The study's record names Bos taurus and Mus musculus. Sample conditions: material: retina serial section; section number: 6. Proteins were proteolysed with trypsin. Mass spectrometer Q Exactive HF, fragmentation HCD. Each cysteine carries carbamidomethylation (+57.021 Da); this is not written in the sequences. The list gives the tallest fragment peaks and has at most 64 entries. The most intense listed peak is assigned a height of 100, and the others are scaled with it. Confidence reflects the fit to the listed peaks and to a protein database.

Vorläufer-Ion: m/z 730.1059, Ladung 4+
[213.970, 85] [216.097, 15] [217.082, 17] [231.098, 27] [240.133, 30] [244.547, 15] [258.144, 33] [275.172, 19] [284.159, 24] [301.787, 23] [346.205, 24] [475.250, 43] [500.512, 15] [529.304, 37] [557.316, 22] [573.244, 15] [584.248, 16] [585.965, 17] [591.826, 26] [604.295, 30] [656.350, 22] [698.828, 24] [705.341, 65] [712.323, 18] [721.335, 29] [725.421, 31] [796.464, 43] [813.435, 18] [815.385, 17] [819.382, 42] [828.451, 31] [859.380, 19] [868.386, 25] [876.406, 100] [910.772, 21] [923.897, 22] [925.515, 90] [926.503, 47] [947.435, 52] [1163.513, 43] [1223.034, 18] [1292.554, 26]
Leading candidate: TSLARPVAEKEEGEKESEAGNTEEAQK (0.99)
Precursor error: -0.1 ppm; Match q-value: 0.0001; Source protein: Protein FAM114A2 (Fam114a2, Q8VE88); Protein positions: 338-364; Organism: Mus musculus; Observed mass: 2916.394 Da
Ion assignments: 275.172 is y2+; 346.205 is y3+; 475.250 is y4+; 604.295 is y5+; 705.341 is y6+; 819.382 is y7+; 876.406 is y8+; 947.435 is y9+; 1163.513 is y11+; 1292.554 is y12+; 868.386 is y16++; 529.304 is b5+; 725.421 is b7+; 796.464 is b8+; 925.515 is b9+; 591.826 is b11++; 656.350 is b12++; 813.435 is b15++; 258.144 is y2-NH3+; 859.380 is y8-NH3+; 923.897 is y17-H2O++; 284.159 is b3-H2O+; 216.097 is internal NT; 217.082 is internal ES; 231.098 is internal TE